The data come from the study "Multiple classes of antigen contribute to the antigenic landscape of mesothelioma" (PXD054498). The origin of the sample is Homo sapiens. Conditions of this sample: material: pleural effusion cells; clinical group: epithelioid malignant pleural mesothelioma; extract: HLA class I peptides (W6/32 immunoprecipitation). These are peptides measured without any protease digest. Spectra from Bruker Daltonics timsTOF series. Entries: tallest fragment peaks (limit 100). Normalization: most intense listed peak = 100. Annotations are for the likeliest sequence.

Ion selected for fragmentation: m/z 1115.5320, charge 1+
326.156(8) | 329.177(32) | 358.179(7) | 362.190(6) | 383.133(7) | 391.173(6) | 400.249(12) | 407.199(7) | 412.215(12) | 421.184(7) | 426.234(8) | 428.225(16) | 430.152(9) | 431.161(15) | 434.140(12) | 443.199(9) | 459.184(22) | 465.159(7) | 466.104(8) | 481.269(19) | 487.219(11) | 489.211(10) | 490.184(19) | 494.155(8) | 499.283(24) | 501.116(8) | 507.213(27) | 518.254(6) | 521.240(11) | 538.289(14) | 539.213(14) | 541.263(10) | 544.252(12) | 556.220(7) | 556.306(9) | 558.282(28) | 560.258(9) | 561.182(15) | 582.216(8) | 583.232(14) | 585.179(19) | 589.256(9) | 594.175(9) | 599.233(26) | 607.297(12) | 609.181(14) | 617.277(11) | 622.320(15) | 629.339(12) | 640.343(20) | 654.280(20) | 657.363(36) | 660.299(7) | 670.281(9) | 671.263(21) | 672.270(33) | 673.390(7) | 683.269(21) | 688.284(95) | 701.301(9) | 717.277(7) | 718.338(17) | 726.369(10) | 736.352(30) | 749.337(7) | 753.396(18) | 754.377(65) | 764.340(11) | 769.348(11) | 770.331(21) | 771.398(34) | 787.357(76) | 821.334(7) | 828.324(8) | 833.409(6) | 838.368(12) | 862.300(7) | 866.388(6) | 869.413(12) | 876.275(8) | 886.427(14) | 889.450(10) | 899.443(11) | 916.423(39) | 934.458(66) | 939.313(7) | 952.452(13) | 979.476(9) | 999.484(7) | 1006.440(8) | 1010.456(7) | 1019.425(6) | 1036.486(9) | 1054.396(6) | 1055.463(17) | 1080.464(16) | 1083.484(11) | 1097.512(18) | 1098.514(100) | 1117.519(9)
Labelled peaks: 459.184 [y3 +NYY], 688.284 [y6 +AGT], 787.357 [y7 +V], 886.427 [y8 +V], 329.177 [b3 +TQV], 499.283 [b5 +VA], 556.306 [b6 +G], 657.363 [b7 +T], 771.398 [b8 +N], 934.458 [b9 +Y], 599.233 [y5-H2O], 670.281 [y6-H2O], 671.263 [y6-NH3], 769.348 [y7-H2O], 770.331 [y7-NH3], 869.413 [y8-NH3], 481.269 [b5-H2O], 538.289 [b6-H2O], 753.396 [b8-H2O], 754.377 [b8-NH3], 1097.512 [parent-H2O], 1098.514 [parent-NH3]
Assignment: TQVVAGTNYY, 0.99
Modified residues: none
Monoisotopic mass: 1114.5295 Da
Precursor mass error: -4.3 ppm
Cleavages seen: 8 of 9
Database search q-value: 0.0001
Organism: Homo sapiens
Precursor neutral mass: 1114.525 Da